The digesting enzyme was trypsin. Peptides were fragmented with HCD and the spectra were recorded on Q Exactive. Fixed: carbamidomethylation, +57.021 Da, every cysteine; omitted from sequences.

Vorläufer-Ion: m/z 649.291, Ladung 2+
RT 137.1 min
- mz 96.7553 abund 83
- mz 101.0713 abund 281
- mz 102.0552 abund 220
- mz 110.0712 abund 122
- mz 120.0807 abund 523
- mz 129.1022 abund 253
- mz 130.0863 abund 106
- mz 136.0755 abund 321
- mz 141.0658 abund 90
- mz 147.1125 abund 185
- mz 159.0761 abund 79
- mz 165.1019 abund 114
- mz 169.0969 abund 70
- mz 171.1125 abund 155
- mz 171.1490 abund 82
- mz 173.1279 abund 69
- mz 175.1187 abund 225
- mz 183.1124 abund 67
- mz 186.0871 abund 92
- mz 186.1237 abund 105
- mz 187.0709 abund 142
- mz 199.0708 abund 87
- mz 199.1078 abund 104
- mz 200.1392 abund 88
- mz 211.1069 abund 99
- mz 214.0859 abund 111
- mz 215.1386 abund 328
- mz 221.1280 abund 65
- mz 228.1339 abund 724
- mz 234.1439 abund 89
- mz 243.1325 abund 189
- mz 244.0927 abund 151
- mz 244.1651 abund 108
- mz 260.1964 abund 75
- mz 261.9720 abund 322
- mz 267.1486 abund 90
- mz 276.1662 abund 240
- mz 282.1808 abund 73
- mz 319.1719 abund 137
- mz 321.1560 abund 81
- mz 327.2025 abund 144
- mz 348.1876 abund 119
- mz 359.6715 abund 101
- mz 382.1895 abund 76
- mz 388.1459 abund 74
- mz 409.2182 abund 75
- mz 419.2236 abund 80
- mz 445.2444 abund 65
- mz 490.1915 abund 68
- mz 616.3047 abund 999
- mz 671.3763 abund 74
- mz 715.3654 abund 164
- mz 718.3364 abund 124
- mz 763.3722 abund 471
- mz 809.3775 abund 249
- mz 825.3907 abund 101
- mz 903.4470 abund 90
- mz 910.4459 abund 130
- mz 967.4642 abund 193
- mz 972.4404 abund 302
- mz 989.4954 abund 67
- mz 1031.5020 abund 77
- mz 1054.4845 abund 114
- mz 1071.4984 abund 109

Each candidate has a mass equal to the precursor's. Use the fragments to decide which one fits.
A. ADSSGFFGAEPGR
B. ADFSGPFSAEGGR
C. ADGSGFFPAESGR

It's C: ADGSGFFPAESGR. Matches (b and y ions) = 2 for A, 2 for B and 11 for C.

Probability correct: 0.90
Fragment annotation:
175.1187 → y1
319.1719 → y3
616.3047 → y6
763.3722 → y7
382.1895 → y7²⁺
910.4459 → y8
967.4642 → y9
1054.4845 → y10
187.0709 → b2
244.0927 → b3
388.1459 → b5
159.0761 → a2
102.0552 → Imm-E
120.0807 → Imm-F
Probably mixed in: INVYFNEASGGK/2 at m/z 649.82, with y1 147.1125, b2 228.1339, b3 327.2025, y4 348.1876, y5 419.2236, y8 809.3775, y9 972.4404